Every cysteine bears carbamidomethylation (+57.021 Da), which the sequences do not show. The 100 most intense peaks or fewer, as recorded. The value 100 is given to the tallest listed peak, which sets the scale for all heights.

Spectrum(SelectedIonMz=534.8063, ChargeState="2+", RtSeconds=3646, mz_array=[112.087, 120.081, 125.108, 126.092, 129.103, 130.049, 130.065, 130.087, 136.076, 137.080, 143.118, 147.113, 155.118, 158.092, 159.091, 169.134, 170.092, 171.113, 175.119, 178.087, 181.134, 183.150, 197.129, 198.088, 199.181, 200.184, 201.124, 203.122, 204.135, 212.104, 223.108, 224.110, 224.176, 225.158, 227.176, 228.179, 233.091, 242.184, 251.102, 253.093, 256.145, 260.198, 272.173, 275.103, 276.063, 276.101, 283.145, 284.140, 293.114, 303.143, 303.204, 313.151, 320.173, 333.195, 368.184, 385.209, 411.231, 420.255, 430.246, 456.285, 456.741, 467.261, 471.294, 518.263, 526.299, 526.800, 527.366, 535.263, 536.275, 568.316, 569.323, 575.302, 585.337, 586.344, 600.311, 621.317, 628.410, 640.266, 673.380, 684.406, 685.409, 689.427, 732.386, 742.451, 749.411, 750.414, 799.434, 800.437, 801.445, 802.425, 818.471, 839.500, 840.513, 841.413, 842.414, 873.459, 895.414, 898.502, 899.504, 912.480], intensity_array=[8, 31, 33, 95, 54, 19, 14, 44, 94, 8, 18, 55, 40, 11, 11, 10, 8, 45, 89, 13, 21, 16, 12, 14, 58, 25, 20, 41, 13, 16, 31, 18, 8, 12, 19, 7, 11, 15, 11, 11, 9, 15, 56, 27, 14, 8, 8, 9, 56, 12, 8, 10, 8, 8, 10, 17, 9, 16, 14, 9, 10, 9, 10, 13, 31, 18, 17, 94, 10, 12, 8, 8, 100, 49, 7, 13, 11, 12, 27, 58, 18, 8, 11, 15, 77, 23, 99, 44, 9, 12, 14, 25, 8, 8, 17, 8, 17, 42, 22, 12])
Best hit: [+42.0106]-KVDVPVVDR - 90%
Modifications: acetylation on the N-terminus; Formula: C47H81N13O15; Mass error: +0.5 ppm; Bond coverage: 5 of 8; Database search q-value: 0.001; Source protein: Phenoloxidase-activating factor 2 (SPH1, Q8I9N4); Organism: Bombyx mori; Precursor neutral mass: 1067.598 Da
Peak labels: Imm-R-17 = 112.087 | a1 = 143.118 | y1-17 = 158.092 | b1 = 171.113 | y1 = 175.119 | a2 = 242.184 | b3-17 = 368.184 | b3 = 385.209 | parent-17^2+ = 526.299 | parent-17^2+ M+1 = 526.800 | y5-17 = 568.316 | y5-17 M+1 = 569.323 | y5 = 585.337 | y5 M+1 = 586.344 | y6 = 684.406 | y6 M+1 = 685.409 | y7 = 799.434 | y7 M+1 = 800.437 | y7 M+2 = 801.445 | y8 = 898.502 | y8 M+1 = 899.504

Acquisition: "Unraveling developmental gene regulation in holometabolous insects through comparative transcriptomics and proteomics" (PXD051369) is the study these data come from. Taxon: Bombyx mori. The sample: material: whole animal; time: pupa, day 3 post-pupation; stage: pupa. Enzymatic digestion was performed using trypsin. Acquisition details: instrument Orbitrap Exploris 480, fragmentation HCD.